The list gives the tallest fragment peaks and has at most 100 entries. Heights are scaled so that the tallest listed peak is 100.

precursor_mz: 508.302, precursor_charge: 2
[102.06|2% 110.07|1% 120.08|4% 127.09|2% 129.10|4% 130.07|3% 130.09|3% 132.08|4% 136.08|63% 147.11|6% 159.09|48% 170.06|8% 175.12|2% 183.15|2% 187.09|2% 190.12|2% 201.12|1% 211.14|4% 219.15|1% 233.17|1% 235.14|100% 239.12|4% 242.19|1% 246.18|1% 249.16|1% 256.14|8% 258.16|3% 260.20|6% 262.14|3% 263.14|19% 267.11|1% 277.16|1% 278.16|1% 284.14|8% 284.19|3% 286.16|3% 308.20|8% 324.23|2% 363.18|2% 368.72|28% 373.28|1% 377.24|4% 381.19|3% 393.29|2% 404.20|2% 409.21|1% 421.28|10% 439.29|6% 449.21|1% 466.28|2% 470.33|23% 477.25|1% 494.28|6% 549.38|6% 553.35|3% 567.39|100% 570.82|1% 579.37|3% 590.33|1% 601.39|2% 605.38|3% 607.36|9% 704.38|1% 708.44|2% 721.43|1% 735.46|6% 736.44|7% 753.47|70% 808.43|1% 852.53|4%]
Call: YVWPPIIK
Match confidence: near certain
Modifications: none
Elemental formula: C53H78N10O10
Theoretical neutral mass: 1014.5902 Da
Matched intensity: 84%
Bond coverage: 7 of 7
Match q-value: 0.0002
Residues the ladder does not order: none
Fragment matches: y1-H2O 129.10, y1-NH3 130.09, Imm-Y 136.08, y1 147.11, Imm-W 159.09, int(PI-CO) 183.15, int(PI) 211.14, a2 235.14, y2-H2O 242.19, int(WP-CO) 256.14, int(VW-CO) 258.16, y2 260.20, b2 263.14, int(WP) 284.14, y5++ 284.19, int(VW) 286.16, int(PPI) 308.20, int(PII) 324.23, y6-NH3++ 368.72, y3 373.28, y6++ 377.24, int(WPP) 381.19, int(PPII) 421.28, y4 470.33, int(WPPI) 494.28, y5 567.39, y6-NH3 736.44, y6 753.47, y7 852.53

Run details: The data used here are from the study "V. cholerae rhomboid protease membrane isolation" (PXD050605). Species sampled: Vibrio cholerae O1 biovar El Tor str. N16961. Sample details: strain: N16961; material: membrane fraction; fraction: gel band 10. Proteins were proteolysed with trypsin. Recorded on Orbitrap Fusion Lumos.